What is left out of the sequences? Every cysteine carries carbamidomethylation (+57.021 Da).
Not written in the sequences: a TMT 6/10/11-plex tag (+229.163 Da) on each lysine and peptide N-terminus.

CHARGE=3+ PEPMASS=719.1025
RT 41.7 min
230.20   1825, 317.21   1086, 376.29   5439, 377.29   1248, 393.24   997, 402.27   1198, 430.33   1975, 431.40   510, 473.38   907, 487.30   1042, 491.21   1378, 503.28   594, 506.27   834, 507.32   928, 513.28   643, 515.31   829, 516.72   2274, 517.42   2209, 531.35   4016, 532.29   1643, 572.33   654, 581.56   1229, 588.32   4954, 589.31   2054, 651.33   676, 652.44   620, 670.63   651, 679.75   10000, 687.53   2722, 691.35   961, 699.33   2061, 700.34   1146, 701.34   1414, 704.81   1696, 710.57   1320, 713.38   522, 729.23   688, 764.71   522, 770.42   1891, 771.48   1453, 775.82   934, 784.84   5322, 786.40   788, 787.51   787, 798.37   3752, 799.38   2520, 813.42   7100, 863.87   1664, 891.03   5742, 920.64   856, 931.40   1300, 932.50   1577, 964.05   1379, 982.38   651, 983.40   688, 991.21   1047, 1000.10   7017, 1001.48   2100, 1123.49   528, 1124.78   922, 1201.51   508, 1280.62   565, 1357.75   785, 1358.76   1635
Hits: {"SLTPAVPVESKPDK": 0.99}
Modified residues: only the fixed ones
Elemental formula: C89[13C]12H170N19[15N]3O28
Monoisotopic mass: 2154.2869 Da
Intensity explained: 55%
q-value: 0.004
Species: Homo sapiens
Precursor neutral mass: 2154.286 Da
Matched peaks:
- y1 +K, 376.29
- y2 +D, 491.21
- y3 +P, 588.32
- y5++ +SK, 516.72
- y6++ +E, 581.56
- y8 +PV, 1357.75
- y8++, 679.75
- y9++ +V, 729.23
- y10++ +A, 764.71
- y11++ +P, 813.42
- y12++ +T, 863.87
- b1 +S, 317.21
- b2 +L, 430.33
- b3 +T, 531.35
- b5 +PA, 699.33
- b6 +V, 798.37
- b11++, 784.84
- y8-H2O++, 670.63
- b3-H2O, 513.28
- a2, 402.27
- a3, 503.28
- y4++ or y2-H2O, 473.38
- precursor-H2O+++, 713.38
- y1 isotope, 377.29
- b2 isotope, 431.40
- b3 isotope, 532.29
- y3 isotope, 589.31
- b5 isotope, 700.34

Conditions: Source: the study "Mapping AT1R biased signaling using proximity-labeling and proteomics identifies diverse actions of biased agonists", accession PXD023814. Taxon: Homo sapiens. Recorded for this sample: material: cells (streptavidin-enriched proximity-labeled proteins); genotype: doxycycline-inducible AT1R-APEX overexpression; extract: biotin-streptavidin enrichment; method: TMT multiplexed labeling, Orbitrap. Proteins were digested with trypsin. Tandem mass spectra were obtained by CID. Fragment tolerance: 0.5 m/z.